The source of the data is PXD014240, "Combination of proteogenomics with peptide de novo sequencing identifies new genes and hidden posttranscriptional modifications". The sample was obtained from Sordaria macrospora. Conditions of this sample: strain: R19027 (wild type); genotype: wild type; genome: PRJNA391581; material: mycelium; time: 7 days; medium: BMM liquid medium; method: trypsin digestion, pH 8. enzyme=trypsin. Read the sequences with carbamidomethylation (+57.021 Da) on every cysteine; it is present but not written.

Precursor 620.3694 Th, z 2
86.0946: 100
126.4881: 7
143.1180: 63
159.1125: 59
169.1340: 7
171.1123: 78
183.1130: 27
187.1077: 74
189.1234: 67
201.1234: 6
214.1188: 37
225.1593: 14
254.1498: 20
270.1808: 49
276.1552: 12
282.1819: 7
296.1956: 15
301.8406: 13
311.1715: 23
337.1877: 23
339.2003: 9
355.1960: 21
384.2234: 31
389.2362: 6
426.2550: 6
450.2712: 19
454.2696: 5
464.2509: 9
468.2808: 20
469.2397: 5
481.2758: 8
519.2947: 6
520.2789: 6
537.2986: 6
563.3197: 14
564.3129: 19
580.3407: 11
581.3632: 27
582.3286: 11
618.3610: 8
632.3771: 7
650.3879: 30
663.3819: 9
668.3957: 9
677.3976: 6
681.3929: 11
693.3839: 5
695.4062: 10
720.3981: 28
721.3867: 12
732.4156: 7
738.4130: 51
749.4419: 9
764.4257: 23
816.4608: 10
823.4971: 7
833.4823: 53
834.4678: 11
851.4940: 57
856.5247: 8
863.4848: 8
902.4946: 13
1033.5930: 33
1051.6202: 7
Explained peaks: 189.1234 = y2 +VA | 276.1552 = y3 +S | 389.2362 = y4 +L | 171.1123 = b2 +GI | 270.1808 = b3 +V | 384.2234 = b4 +N | 481.2758 = b5 +P | 580.3407 = b6 +V | 738.4130 = b8 +GT | 851.4940 = b9 +I | 1051.6202 = b11 +LS | 464.2509 = b5-17 | 563.3197 = b6-17 | 720.3981 = b8-18 | 721.3867 = b8-17 | 833.4823 = b9-18 | 834.4678 = b9-17 | 1033.5930 = b11-18 | 143.1180 = a2 | 823.4971 = a9 | 159.1125 = internal SV-28 | 183.1130 = internal LS-18 | 187.1077 = internal SV | 201.1234 = internal LS | 214.1188 = internal VN | 254.1498 = internal PVG | 311.1715 = internal VNP | 355.1960 = internal PVGT | 468.2808 = internal PVGTI | 581.3632 = internal PVGTIL | 86.0946 = immonium L/I
Candidate: GIVNPVGTILSVA (confidence 98%)
PTMs: none | Calculated monoisotopic mass: 1238.7234 Da | Share of listed intensity explained: 74% | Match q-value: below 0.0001 | Specificity: one end was not made by the enzyme | Stretches of unproven order: G1-I2, G7-T8, V12-A13